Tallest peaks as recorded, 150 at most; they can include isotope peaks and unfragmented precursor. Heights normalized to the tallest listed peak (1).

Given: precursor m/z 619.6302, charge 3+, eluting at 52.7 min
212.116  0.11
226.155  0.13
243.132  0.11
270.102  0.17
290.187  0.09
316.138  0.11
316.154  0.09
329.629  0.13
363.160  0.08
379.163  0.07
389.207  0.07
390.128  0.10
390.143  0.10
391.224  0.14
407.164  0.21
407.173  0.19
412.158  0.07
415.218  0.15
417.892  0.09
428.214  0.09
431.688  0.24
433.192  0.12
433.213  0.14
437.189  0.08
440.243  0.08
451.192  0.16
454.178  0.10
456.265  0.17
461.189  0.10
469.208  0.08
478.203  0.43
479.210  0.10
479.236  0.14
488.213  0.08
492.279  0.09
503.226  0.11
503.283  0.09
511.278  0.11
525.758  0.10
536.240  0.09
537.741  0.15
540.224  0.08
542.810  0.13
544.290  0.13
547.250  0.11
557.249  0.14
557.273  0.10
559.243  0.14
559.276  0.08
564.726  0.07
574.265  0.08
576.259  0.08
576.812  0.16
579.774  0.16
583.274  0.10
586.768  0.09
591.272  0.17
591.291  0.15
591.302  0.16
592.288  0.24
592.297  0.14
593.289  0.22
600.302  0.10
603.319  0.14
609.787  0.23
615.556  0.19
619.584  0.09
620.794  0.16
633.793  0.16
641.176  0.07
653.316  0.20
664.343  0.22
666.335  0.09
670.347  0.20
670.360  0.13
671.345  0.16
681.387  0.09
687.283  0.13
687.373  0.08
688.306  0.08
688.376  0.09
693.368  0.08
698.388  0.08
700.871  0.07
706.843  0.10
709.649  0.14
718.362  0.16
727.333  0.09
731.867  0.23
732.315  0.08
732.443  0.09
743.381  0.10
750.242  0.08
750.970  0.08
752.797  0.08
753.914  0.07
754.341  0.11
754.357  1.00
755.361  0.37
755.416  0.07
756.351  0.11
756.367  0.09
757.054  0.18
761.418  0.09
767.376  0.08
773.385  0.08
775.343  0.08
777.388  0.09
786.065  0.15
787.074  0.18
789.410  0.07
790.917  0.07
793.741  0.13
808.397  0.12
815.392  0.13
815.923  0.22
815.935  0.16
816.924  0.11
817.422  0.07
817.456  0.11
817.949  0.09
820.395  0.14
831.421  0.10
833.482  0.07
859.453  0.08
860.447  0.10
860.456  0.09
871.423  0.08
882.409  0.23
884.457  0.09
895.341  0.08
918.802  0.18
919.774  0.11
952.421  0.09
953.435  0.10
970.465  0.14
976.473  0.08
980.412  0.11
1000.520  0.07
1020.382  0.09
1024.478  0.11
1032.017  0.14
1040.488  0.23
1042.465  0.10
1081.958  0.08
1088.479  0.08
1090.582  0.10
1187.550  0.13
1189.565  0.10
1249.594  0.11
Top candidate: IEINEAFASQYLACER
Confidence in the match: very strong, 99%
Next best: nothing close
Monoisotopic mass: 1855.8774 Da | Precursor mass error: -4.7 ppm | Bond coverage: 8 of 15 | Measured neutral mass: 1855.869 Da | Order not fixed by the main ion series: I1-E2, I3-A6, A8-S9, C14-R16
Peak labels: b2 at 243.132, internal-SQY at 379.163, y3-NH3 at 390.143, y3 at 407.173, internal-INEA at 428.214, y7-NH3²⁺ at 433.192, y4-NH3 at 461.189, y4 at 478.203, y4 iso1 at 479.210, y5-NH3 at 574.265, y5 at 591.291, b6-NH3 at 653.316, b6 at 670.347, b6 iso1 at 671.345, y6 at 754.357, y6 iso1 at 755.361, y6 iso2 at 756.367, b8-NH3 at 871.423, y7 at 882.409, y8-NH3 at 952.421, y9 at 1040.488, y10 at 1187.550, b11-NH3 at 1249.594

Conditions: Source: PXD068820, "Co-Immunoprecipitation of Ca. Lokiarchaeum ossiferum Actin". Sample origin: Candidatus Lokiarchaeum ossiferum. Recorded for this sample: material: formaldehyde-crosslinked cell lysate; treatment: anti-Lokiactin antibody pull-down; extract: immunoprecipitation, on-bead digest. Protein cleavage by trypsin. Run on timsTOF HT.